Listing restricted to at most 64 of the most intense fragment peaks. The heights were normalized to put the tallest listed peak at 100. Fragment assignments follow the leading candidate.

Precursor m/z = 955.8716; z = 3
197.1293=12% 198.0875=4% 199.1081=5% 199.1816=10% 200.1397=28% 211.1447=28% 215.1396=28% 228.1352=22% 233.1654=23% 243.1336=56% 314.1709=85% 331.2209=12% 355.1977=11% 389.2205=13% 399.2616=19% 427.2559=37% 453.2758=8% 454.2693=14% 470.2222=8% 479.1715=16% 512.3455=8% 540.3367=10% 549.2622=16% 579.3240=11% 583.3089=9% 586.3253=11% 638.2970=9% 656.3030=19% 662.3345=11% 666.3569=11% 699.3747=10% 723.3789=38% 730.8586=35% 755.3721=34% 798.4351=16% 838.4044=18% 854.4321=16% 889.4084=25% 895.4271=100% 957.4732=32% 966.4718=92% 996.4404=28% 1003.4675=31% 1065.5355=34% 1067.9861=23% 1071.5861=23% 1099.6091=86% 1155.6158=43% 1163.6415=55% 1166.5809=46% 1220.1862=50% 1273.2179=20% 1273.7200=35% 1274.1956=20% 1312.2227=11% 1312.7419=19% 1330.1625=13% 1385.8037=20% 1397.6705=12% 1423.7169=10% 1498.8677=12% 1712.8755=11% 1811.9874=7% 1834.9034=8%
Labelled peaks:
215.14	a2
243.13	b2
314.17	b3
399.26	a4
427.26	b4
512.35	a5
540.34	b5
1099.61	y20 2+
1163.64	y21 2+
1220.19	y22 2+
1312.22	y24 2+
1385.80	y12
1498.87	y13
Putative peptide: LEALLQGGEVEEVILQAEKELSLARK - 0.90
Elemental formula: C126H217N33O42 | Precursor error: +2.5 ppm | Explained intensity: 30% | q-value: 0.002 | Protein match: NADH dehydrogenase [ubiquinone] 1 alpha subcomplex subunit 5 (Ndufa5, Q9CPP6) | Species: Mus musculus | Neutral mass: 2864.593 Da | Residues the ladder does not order: L1-E2, G7-V13, L15-K26

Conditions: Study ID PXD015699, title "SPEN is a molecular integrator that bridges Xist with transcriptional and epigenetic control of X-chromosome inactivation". Biological source: Mus musculus. Proteins were subjected to digestion with trypsin. Recorded with HCD fragmentation (instrument: Q Exactive HF-X).